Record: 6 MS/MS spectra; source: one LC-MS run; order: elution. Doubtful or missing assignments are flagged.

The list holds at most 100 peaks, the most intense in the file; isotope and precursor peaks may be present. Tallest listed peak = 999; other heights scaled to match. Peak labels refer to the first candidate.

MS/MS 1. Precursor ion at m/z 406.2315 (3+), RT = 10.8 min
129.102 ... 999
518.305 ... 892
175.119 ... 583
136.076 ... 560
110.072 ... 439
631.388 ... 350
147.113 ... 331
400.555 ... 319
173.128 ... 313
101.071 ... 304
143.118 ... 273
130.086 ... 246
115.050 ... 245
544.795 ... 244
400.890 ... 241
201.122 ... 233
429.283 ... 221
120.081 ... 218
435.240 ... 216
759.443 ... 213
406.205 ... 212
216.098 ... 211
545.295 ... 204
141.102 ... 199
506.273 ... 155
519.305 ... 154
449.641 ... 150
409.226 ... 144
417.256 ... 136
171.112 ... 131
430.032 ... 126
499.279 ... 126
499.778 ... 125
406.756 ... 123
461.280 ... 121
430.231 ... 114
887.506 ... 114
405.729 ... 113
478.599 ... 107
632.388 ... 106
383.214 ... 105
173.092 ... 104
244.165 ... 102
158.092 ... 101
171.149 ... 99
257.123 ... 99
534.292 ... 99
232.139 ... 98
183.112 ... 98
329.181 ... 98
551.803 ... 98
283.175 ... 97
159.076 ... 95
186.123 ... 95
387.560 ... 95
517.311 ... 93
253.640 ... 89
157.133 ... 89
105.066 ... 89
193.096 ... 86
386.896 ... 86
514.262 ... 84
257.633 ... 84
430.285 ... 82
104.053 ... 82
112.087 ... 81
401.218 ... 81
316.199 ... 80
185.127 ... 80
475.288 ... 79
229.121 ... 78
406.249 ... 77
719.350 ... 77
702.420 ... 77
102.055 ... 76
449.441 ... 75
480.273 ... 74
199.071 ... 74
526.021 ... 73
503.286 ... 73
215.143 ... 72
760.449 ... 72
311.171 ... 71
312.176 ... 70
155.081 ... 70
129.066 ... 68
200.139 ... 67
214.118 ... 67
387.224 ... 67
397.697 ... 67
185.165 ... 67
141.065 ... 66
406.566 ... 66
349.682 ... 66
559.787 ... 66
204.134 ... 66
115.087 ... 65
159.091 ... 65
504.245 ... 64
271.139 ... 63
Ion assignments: 175.12 [y1+ +R], 417.26 [y2+ +K[+114.0429]], 518.31 [y3+ +T], 631.39 [y4+ +I], 316.20 [y4++], 702.42 [y5+ +A], 759.44 [y6+ +G], 887.51 [y7+ +Q], 551.80 [y9++ +SQ], 201.12 [b2+ +LS], 329.18 [b3+ +Q], 514.26 [b5+ +QG], 158.09 [y1-NH3+], 499.28 [y8-H2O++], 183.11 [b2-H2O+], 311.17 [b3-H2O+], 173.13 [a2+], 257.12 [internal QGA], 101.07 [imm. Q], 112.09 [imm. R-NH3], 499.78 [y8-H2O++ M+1], 519.31 [y3+ M+1], 632.39 [y4+ M+1], 760.45 [y6+ M+1]
Sequence: LSQQGAITK[+114.0429]R with an M+1 precursor (confidence 99%)
Molecular formula: C50H90N18O17 | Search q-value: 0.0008 | Measured neutral mass: 1215.673 Da (M+1 peak) | Order taken from the database: none

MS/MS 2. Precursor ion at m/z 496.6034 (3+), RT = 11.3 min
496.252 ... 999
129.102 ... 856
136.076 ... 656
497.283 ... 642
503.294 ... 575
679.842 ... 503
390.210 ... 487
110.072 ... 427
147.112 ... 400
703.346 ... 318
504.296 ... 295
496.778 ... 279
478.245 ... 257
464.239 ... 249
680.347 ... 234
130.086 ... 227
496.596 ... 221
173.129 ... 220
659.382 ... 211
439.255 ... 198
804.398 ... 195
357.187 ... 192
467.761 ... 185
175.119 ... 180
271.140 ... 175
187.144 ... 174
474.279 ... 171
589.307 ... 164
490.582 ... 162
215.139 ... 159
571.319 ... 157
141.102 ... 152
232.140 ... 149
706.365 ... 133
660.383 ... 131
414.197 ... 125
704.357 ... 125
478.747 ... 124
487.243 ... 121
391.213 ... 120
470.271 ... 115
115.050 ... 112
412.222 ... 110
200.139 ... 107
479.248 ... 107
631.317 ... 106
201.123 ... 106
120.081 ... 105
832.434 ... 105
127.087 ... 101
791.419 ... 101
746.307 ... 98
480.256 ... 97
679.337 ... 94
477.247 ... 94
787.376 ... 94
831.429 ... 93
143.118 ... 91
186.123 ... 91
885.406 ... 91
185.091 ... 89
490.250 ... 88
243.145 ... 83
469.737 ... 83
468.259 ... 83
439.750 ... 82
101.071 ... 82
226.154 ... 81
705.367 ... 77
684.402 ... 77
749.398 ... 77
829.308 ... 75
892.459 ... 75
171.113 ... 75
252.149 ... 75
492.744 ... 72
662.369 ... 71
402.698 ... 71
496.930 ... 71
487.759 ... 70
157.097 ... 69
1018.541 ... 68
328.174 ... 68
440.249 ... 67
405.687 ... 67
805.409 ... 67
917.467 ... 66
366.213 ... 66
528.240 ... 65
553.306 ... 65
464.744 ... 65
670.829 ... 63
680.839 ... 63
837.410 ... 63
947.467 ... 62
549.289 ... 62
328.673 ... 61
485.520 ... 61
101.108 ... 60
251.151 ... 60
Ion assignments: 175.12 [y1+ +R], 232.14 [y2+ +G], 474.28 [y3+ +K[+114.0429]], 589.31 [y4+ +D], 703.35 [y5+ +N], 804.40 [y6+ +T], 402.70 [y6++], 917.47 [y7+ +I], 1018.54 [y8+ +T], 357.19 [b2+ +NK[+114.0429]], 470.27 [b3+ +I], 571.32 [b4+ +T], 684.40 [b5+ +I], 787.38 [y6-NH3+], 553.31 [b4-H2O+]
Sequence: NK[+114.0429]ITITNDK[+114.0429]GR (confidence 80%)
Measured neutral mass: 1486.788 Da

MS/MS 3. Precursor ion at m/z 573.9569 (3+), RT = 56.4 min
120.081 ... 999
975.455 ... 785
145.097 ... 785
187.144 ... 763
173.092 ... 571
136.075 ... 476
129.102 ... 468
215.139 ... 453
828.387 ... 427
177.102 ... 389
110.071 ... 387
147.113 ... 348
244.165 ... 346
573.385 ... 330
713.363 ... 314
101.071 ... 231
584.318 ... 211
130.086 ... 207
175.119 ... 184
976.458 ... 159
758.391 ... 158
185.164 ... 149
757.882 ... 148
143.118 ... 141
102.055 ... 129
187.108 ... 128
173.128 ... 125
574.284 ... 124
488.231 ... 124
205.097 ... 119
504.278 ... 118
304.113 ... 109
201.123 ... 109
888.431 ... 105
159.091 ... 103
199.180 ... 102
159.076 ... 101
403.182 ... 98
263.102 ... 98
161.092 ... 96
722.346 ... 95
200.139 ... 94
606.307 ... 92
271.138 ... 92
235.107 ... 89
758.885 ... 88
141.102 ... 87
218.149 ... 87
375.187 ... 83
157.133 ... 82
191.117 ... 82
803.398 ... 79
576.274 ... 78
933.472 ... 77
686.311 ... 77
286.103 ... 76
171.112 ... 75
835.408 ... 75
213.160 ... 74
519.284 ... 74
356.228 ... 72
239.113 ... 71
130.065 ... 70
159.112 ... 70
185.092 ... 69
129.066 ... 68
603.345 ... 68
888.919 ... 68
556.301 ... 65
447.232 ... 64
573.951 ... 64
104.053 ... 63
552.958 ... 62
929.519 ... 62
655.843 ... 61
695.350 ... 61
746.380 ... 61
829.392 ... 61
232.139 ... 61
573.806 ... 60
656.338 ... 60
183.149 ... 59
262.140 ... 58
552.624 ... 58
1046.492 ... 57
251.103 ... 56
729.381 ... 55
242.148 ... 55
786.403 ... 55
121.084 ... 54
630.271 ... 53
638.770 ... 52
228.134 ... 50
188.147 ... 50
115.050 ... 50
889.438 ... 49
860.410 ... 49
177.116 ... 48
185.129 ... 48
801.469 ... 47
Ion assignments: 147.11 [y1+ +K], 835.41 [y6+], 606.31 [y9++ +TFK], 655.84 [y10++ +V], 729.38 [y11++ +F], 757.88 [y12++ +G], 205.10 [b2+ +GF], 129.10 [y1-H2O+], 130.09 [y1-NH3+], 177.10 [a2+], 102.06 [imm. E], 104.05 [imm. M], 120.08 [imm. F], 121.08 [imm. F M+1]
Sequence: GFGFVTFKDEK[+114.0429]AMK with an M+1 precursor (confidence 65%)
Measured neutral mass: 1718.849 Da (M+1 peak)

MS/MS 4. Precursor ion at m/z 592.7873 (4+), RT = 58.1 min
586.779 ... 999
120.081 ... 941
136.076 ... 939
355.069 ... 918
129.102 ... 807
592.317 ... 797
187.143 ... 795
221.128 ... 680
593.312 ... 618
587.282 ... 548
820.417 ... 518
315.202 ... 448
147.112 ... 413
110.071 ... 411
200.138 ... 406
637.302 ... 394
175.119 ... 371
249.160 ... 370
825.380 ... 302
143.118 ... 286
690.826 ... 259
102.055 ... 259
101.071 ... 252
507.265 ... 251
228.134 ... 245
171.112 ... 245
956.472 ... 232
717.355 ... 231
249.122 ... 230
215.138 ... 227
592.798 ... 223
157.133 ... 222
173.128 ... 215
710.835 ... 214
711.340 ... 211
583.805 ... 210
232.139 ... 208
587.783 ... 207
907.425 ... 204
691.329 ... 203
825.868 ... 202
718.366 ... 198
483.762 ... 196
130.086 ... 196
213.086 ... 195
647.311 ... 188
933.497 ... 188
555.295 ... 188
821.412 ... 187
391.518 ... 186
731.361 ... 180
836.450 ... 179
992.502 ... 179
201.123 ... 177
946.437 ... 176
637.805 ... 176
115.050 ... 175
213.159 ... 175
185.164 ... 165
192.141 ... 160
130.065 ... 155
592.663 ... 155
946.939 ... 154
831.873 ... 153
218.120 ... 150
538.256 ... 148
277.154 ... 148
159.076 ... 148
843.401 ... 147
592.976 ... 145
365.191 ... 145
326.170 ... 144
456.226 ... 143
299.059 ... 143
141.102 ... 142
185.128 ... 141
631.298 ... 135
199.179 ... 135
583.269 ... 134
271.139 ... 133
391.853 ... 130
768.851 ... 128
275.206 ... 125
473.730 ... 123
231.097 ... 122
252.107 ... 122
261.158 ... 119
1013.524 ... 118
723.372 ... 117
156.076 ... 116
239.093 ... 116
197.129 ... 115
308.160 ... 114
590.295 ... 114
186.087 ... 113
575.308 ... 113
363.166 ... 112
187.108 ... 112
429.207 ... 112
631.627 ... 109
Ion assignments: 175.12 [y1+ +R], 473.73 [y7++], 538.26 [y8++ +E], 586.78 [y9++ +P], 391.52 [y9+++], 637.30 [y10++ +T], 710.84 [y11++ +F], 825.38 [y13++ +ND], 946.44 [y14++ +K[+114.0429]], 631.30 [y14+++], 249.12 [b2+ +TF], 363.17 [b3+ +N], 831.87 [b13-NH3++], 221.13 [a2+], 102.06 [imm. E], 120.08 [imm. F], 391.85 [y9+++ M+1], 587.28 [y9++ M+1], 587.78 [y9++ M+2], 631.63 [y14+++ M+1], 637.81 [y10++ M+1], 711.34 [y11++ M+1], 946.94 [y14++ M+1]
Sequence: TFNIK[+114.0429]NDFTPEEEEEVRR with an M+1 precursor (confidence 99%)
Molecular formula: C101H155N29O37 | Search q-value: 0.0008 | Measured neutral mass: 2367.120 Da (M+1 peak) | Order taken from the database: T1-F2, N6-D7, E12-R17

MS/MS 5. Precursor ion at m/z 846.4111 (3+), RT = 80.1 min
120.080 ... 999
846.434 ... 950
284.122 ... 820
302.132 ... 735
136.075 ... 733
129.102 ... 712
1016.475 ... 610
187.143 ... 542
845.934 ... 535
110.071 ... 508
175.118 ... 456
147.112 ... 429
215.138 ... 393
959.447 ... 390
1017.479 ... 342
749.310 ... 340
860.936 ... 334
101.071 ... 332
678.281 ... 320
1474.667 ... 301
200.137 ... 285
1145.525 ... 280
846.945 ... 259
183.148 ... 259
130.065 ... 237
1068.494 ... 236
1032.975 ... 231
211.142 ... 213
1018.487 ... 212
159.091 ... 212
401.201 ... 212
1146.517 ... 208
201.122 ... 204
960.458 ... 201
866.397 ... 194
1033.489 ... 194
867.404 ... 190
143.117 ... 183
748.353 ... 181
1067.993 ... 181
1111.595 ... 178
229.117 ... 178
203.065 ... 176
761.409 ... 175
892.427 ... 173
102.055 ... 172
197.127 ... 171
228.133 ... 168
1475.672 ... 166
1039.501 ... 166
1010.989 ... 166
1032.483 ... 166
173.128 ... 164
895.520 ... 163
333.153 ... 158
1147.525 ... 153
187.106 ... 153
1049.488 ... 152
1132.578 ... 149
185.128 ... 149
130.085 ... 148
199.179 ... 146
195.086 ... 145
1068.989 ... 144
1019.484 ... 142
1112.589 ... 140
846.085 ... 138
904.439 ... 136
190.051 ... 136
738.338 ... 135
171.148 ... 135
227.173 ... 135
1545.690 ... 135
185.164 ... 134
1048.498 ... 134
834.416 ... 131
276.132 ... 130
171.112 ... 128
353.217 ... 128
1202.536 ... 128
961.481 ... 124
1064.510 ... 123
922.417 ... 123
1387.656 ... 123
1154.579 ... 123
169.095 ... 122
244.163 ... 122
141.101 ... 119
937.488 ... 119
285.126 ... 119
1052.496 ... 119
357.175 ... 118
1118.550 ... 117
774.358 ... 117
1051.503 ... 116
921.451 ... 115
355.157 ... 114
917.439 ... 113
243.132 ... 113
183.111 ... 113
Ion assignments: 175.12 [y1+ +R], 678.28 [y5+], 749.31 [y6+ +A], 959.45 [y8+ +PL], 1016.48 [y9+ +G], 1145.53 [y10+ +E], 1387.66 [y11+ +K[+114.0429]], 1474.67 [y12+ +S], 1545.69 [y13+ +A], 866.40 [y14++ +W], 1032.48 [y17++ +GFQ], 1067.99 [y18++ +A], 203.07 [b2+ +DS], 302.13 [b3+ +V], 401.20 [b4+ +V], 284.12 [b3-H2O+], 1049.49 [b19-H2O++], 228.13 [internal VAG], 276.13 [internal AGF], 333.15 [internal GFQ], 101.07 [imm. Q], 102.06 [imm. E], 120.08 [imm. F], 159.09 [imm. W], 285.13 [b3-H2O+ M+1], 960.46 [y8+ M+1], 1017.48 [y9+ M+1], 1018.49 [y9+ M+2], 1019.48 [y9+ M+3], 1068.49 [y18++ M+1], 1068.99 [y18++ M+2], 1475.67 [y12+ M+1]
Sequence: DSVVAGFQWASK[+114.0429]EGPLAEENMR with an M+2 precursor (confidence 90%)
Molecular formula: C109H167N31O37S | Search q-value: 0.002 | Measured neutral mass: 2536.211 Da (M+2 peak) | Order taken from the database: D1-S2, G6-Q8, P15-L16, E18-M21

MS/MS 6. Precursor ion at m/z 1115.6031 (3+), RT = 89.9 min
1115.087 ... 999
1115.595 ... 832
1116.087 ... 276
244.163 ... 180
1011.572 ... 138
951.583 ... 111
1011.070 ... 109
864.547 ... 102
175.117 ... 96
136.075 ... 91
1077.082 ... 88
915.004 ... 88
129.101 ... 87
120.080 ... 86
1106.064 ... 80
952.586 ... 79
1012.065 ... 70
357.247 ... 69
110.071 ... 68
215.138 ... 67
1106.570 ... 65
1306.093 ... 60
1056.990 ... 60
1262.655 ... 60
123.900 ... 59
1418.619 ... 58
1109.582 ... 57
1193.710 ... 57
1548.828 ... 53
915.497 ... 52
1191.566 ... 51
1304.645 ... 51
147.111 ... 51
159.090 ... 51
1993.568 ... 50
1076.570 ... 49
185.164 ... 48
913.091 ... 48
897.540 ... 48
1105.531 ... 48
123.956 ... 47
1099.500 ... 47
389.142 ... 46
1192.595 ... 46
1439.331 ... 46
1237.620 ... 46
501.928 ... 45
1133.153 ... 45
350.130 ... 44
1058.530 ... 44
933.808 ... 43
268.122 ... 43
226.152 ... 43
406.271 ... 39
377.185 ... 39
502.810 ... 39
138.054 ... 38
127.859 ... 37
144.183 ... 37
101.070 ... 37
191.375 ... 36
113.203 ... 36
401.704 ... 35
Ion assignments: 147.11 [y1+ +K], 244.16 [y2+ +P], 357.25 [y3+ +L], 864.55 [y8+], 951.58 [y9+ +S], 1193.71 [y10+ +K[+114.0429]], 1011.07 [y17++], 1076.57 [y18++ +M], 377.19 [b4+], 226.15 [y2-H2O+], 1304.65 [b14-H2O+], 129.10 [a2+], 101.07 [imm. Q], 120.08 [imm. F], 136.08 [imm. Y], 952.59 [y9+ M+1], 1011.57 [y17++ M+1], 1012.07 [y17++ M+2]
Sequence: VGYGAQGSGSTLIMPFLDNQLK[+114.0429]SPSPLLLPK with an M+2 precursor (confidence 90%)
Molecular formula: C151H244N38O45S | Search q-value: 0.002 | Measured neutral mass: 3343.787 Da (M+2 peak) | Order taken from the database: V1-G4, A5-I13, P15-L21, P24-L28

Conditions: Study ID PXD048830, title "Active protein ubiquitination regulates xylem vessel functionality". The sample was prepared from Arabidopsis thaliana. Urea lysis, filter-aided trypsin digestion, K-ε-GG immunoaffinity enrichment of ubiquitinated peptides, label-free; EASY-nLC 1200 C18 115 min gradient, Q Exactive Plus, data-dependent TOP15. Recorded for this sample: material: seedling; treatment: dexamethasone (DEX); dose: 10 uM; time: 6 h; medium: Murashige and Skoog medium; extract: ubiquitin remnant (K-ε-GG) peptide immunoprecipitation. Enzymatic digestion was performed using trypsin. MS instrument: Q Exactive Plus | fragmentation: HCD.